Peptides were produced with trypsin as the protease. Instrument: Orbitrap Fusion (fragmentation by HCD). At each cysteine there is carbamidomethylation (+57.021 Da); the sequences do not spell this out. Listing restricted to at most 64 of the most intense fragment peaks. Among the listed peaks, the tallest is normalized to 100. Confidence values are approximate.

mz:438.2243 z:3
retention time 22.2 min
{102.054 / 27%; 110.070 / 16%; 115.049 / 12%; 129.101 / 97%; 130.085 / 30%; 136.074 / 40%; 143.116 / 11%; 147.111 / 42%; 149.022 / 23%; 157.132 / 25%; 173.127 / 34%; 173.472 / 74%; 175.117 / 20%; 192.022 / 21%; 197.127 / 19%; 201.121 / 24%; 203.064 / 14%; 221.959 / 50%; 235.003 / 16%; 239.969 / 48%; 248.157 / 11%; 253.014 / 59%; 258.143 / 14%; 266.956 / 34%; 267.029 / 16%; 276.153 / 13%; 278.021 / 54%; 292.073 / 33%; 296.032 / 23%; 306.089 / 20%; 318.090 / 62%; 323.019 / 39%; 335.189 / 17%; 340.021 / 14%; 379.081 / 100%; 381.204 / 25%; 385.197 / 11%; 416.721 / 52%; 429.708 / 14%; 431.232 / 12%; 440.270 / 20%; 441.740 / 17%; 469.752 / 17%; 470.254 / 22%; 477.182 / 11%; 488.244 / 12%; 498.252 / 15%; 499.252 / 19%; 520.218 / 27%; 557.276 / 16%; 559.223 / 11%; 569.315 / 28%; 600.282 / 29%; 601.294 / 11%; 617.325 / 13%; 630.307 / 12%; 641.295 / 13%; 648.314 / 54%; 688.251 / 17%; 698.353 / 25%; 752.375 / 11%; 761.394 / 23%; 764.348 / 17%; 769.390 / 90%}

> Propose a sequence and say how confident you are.
LSDDIAEEHRK - good

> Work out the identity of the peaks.
y1-H2O 129.101
y6 769.390
int. SDD 318.090
y1 147.111
a2 173.127
y1-NH3 130.085
y10++ 600.282
y4 569.315
immonium E 102.054
y5 698.353
b2 201.121
y3 440.270
y8++ 499.252
y7++ 441.740
immonium H 110.070
y4-H2O++ 276.153
y6++ 385.197

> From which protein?
NAD(P)H dehydrogenase [quinone] 1 (H4Q32_001052, A0ABQ8MHA7), residues 113 to 123 (shared; other genes: 1).